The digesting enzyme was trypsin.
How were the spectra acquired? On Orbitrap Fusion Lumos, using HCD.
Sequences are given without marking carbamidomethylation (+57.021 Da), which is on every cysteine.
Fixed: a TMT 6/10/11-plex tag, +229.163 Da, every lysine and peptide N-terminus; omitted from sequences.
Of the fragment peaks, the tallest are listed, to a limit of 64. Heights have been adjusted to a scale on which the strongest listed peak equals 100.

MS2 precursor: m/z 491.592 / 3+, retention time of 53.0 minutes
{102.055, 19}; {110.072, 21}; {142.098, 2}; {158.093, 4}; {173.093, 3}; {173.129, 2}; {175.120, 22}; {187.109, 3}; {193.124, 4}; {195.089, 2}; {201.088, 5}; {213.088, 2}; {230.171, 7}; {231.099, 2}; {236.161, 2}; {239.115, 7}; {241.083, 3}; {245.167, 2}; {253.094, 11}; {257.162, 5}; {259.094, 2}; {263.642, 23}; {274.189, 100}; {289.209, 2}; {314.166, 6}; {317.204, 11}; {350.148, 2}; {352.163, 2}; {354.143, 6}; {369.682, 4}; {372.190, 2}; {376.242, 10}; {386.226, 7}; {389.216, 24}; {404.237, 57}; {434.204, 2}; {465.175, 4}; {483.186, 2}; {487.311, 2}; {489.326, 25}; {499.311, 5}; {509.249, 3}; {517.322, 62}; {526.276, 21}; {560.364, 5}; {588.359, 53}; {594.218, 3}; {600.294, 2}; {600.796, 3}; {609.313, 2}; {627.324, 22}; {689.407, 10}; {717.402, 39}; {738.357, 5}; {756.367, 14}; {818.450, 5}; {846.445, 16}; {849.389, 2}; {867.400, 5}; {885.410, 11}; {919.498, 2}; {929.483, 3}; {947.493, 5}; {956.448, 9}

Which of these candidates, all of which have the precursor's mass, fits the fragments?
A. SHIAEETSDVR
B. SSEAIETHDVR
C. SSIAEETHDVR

SSIAEETHDVR, listed as C.

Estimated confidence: near certain
Peak annotations:
* 175.120 = y1
* 274.189 = y2
* 389.216 = y3
* 526.276 = y4
* 263.642 = y4++
* 627.324 = y5
* 314.166 = y5++
* 756.367 = y6
* 885.410 = y7
* 956.448 = y8
* 317.204 = b1
* 404.237 = b2
* 517.322 = b3
* 588.359 = b4
* 717.402 = b5
* 846.445 = b6
* 947.493 = b7
* 600.294 = b9++
* 158.093 = y1-NH3
* 257.162 = y2-NH3
* 372.190 = y3-NH3
* 509.249 = y4-NH3
* 609.313 = y5-H2O
* 738.357 = y6-H2O
* 369.682 = y6-H2O++
* 867.400 = y7-H2O
* 434.204 = y7-H2O++
* 386.226 = b2-H2O
* 499.311 = b3-H2O
* 929.483 = b7-H2O
* 289.209 = a1
* 376.242 = a2
* 489.326 = a3
* 560.364 = a4
* 689.407 = a5
* 818.450 = a6
* 919.498 = a7
* 173.093 = int(AE-CO)
* 201.088 = int(AE)
* 213.088 = int(ET-H2O)
* 231.099 = int(ET)
* 239.115 = int(TH)
* 241.083 = int(EE-H2O)
* 253.094 = int(HD)
* 259.094 = int(EE)
* 352.163 = int(HDV)
* 354.143 = int(THD)
* 483.186 = int(ETHD)
* 102.055 = Imm-E
* 110.072 = Imm-H
* 230.171 = intact tag